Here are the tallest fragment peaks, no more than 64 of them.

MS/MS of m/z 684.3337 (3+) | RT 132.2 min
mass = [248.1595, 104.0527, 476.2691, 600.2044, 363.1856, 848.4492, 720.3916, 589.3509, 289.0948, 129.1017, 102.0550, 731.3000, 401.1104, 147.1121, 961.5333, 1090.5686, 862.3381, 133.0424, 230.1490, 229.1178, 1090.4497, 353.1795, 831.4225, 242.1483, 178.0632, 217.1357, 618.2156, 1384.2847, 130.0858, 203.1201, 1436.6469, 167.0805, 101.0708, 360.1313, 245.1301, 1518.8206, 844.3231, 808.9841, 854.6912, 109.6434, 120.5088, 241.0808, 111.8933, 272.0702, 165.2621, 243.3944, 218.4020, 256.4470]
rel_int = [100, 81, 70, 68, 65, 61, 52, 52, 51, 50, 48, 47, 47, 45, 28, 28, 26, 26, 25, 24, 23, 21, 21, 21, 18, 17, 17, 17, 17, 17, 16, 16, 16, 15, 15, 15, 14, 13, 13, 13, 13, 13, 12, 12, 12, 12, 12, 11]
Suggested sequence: EEC[+57.0215]QALMVELQMLLDTK
Assignment confidence: 99%
Calculated monoisotopic mass: 2049.9785 Da | Intensity explained: 83% | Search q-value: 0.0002 | Measured neutral mass: 2049.979 Da | Order taken from the database: E1-A5
Fragment ions: 147.1121 (y(1)), 248.1595 (y(2)), 363.1856 (y(3)), 476.2691 (y(4)), 589.3509 (y(5)), 720.3916 (y(6)), 848.4492 (y(7)), 961.5333 (y(8)), 1090.5686 (y(9)), 618.2156 (b(5)), 731.3000 (b(6)), 862.3381 (b(7)), 1090.4497 (b(9)), 129.1017 (y(1)-18), 130.0858 (y(1)-17), 230.1490 (y(2)-18), 831.4225 (y(7)-17), 241.0808 (b(2)-18), 401.1104 (b(3)-18), 600.2044 (b(5)-18), 844.3231 (b(7)-18), 102.0550 (a(1)), 217.1357 (internal LM-28), 229.1178 (internal VE), 242.1483 (internal LQ), 245.1301 (internal LM), 289.0948 (internal C[+57.0215]Q), 360.1313 (internal C[+57.0215]QA), 101.0708 (Q immonium), 104.0527 (M immonium), 133.0424 (C(cam) immonium)

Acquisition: The analysed material came from Brugia malayi. Sample conditions: material: whole worms; time: adult female; treatment: PNGase F deglycosylation in 18O water; extract: total tryptic peptides (no enrichment). Proteins were cut into peptides with trypsin. How were the spectra acquired? On Q Exactive, using HCD.